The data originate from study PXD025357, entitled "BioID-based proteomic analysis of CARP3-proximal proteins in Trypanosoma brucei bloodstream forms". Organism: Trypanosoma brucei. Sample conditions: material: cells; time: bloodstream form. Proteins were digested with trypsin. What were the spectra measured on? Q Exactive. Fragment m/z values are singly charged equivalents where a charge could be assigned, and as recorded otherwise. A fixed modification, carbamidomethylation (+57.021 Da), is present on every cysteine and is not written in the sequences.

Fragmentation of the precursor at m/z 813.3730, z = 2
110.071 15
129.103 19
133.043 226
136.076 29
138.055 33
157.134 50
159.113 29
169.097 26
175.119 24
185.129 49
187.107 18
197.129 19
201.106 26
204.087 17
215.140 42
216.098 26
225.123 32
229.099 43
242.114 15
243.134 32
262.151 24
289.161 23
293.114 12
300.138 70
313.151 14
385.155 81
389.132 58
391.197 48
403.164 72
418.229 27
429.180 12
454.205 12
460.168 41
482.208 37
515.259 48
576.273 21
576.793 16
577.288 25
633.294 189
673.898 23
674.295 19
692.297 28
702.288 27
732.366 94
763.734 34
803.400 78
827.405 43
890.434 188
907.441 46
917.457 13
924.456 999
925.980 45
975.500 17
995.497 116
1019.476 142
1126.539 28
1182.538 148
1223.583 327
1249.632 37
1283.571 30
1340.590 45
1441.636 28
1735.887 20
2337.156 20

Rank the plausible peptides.
ELCPMAPPNTPENR
How sure: 0.99

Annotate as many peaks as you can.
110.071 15 ?
129.103 19 ?
133.043 226 immonium C(cam)
136.076 29 ?
138.055 33 ?
157.134 50 ?
159.113 29 ?
169.097 26 internal-AP
175.119 24 y1
185.129 49 ?
187.107 18 ?
197.129 19 ?
201.106 26 internal-PM-CO
204.087 17 ?
215.140 42 a2
216.098 26 internal-NT
225.123 32 b2-H2O
229.099 43 internal-PM
242.114 15 ?
243.134 32 b2
262.151 24 ?
289.161 23 y2
293.114 12 ?
300.138 70 internal-PMA
313.151 14 internal-PNT
385.155 81 b3-H2O
389.132 58 internal-CPM
391.197 48 ?
403.164 72 b3
418.229 27 ?
429.180 12 ?
454.205 12 ?
460.168 41 internal-CPMA
482.208 37 b4-H2O
515.259 48 y4
576.273 21 ?
576.793 16 ?
577.288 25 ?
633.294 189 ?
673.898 23 ?
674.295 19 ?
692.297 28 ?
702.288 27 b6
732.366 94 ?
763.734 34 ?
803.400 78 ?
827.405 43 y7
890.434 188 ?
907.441 46 y8-NH3
917.457 13 ?
924.456 999 y8
925.980 45 ?
975.500 17 ?
995.497 116 y9
1019.476 142 ?
1126.539 28 y10
1182.538 148 ?
1223.583 327 y11
1249.632 37 ?
1283.571 30 ?
1340.590 45 ?
1441.636 28 ?
1735.887 20 ?
2337.156 20 ?

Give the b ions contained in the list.
b2, b3 and b6.